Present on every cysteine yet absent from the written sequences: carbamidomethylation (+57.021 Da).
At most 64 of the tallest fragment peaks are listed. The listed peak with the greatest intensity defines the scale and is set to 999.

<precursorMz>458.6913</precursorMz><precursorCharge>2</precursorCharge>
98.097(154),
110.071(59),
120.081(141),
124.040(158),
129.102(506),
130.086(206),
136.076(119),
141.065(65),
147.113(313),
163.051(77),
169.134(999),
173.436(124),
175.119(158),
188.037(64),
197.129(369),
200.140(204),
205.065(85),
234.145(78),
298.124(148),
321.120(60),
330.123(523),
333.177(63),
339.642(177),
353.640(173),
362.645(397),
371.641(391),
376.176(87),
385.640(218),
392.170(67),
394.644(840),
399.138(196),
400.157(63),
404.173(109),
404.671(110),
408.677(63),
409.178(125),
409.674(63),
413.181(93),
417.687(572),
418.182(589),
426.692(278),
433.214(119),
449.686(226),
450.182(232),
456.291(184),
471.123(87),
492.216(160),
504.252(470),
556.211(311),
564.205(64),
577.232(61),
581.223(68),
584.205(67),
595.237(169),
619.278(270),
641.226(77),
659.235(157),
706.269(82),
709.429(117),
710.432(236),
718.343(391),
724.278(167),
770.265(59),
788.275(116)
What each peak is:
147.113: y1 +K
333.177: y3 +GE
205.065: b2 +M(+15.99)G
471.123: b4 +LD(+37.95)
584.205: b5 +I
641.226: b6 +G
770.265: b7 +E
129.102: y1-H2O
130.086: y1-NH3
581.223: y5-H2O
141.065: b2-CH4SO
577.232: b6-CH4SO
706.269: b7-CH4SO
556.211: a5
426.692: precursor-CH4SO 2+
449.686: precursor-H2O 2+
450.182: precursor-NH3 2+
Sequences that fit:
- M(+15.99)GLDIGEK and a calcium ion in place of two protons (+37.947 Da), position not fixed by the fragments (0.40)

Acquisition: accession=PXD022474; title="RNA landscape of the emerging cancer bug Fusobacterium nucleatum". The analysed material came from Fusobacterium nucleatum subsp. nucleatum ATCC 23726. Enzyme: trypsin. The mass spectrometer used was Orbitrap Fusion, with HCD as the fragmentation method.